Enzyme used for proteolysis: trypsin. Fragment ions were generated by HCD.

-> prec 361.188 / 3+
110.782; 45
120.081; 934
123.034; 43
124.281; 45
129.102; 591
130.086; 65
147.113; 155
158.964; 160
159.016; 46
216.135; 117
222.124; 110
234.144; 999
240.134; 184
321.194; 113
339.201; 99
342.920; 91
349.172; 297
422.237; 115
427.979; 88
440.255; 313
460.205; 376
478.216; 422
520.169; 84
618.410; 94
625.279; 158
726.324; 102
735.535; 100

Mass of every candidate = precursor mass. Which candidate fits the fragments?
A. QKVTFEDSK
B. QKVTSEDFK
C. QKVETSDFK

Candidate A: QKVTFEDSK.

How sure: 99%
Ions assigned: 147.113: y1 | 234.144: y2 | 349.172: y3 | 478.216: y4 | 625.279: y5 | 726.324: y6 | 129.102: y1-H2O | 130.086: y1-NH3 | 216.135: y2-H2O | 460.205: y4-H2O | 240.134: b2-NH3 | 120.081: b2-H2O++ | 339.201: b3-NH3 | 440.255: b4-NH3